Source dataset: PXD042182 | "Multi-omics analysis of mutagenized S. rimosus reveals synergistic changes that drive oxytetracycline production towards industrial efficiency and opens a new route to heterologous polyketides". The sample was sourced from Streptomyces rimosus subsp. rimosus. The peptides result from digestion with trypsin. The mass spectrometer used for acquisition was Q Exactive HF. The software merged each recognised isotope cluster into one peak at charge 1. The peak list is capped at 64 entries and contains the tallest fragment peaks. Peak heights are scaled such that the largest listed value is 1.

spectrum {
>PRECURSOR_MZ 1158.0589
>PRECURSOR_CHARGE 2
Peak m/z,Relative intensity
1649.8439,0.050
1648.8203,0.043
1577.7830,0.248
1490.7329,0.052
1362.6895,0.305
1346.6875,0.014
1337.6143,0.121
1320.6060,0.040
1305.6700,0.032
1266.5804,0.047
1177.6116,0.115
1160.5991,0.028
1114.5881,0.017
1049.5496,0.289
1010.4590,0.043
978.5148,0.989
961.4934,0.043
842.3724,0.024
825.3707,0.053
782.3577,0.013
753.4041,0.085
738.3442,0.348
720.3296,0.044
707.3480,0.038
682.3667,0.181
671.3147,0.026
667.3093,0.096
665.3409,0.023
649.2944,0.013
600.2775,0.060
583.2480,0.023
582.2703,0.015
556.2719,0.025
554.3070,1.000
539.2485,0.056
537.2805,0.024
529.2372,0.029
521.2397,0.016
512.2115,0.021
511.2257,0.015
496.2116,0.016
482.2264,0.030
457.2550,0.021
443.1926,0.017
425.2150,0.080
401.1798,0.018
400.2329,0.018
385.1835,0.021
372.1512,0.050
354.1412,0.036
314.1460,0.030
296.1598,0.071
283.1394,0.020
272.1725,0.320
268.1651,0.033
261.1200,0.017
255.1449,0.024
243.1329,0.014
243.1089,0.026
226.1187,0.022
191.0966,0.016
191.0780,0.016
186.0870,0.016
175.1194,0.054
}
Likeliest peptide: (-17.03)-QAIEGGQASQGQQAPQAQPGQPR
Assignment confidence: very strong
Chemical formula: C95H151N33O35
Matched intensity: 89%
Bond coverage: 18 of 22
Taxon: Streptomyces rimosus
Measured neutral mass: 2314.103 Da
Stretches of unproven order: Q1-I3, E4-G5, P15-Q16
Annotated peaks:
y1	175.1194
int(GQ)	186.0870
int(PQ)	226.1187
int(GGQ)	243.1089
int(IE)	243.1329
y2-NH3	255.1449
a3	268.1651
y2	272.1725
int(QPG)	283.1394
b3	296.1598
int(QGQ)	314.1460
int(EGGQ)	372.1512
int(GQQA)	385.1835
y3	400.2329
int(SQGQ)	401.1798
int(QQAP)	425.2150
y4	457.2550
b5	482.2264
b6-H2O	521.2397
y5-NH3	537.2805
b6	539.2485
y5	554.3070
b7-H2O	649.2944
y6-NH3	665.3409
b7	667.3093
y6	682.3667
b8-H2O	720.3296
b8	738.3442
y7	753.4041
b9	825.3707
y9-NH3	961.4934
y9	978.5148
b11	1010.4590
y10	1049.5496
y11	1177.6116
b13	1266.5804
y12	1305.6700
b14	1337.6143
y13	1362.6895
y15	1577.7830
y16	1648.8203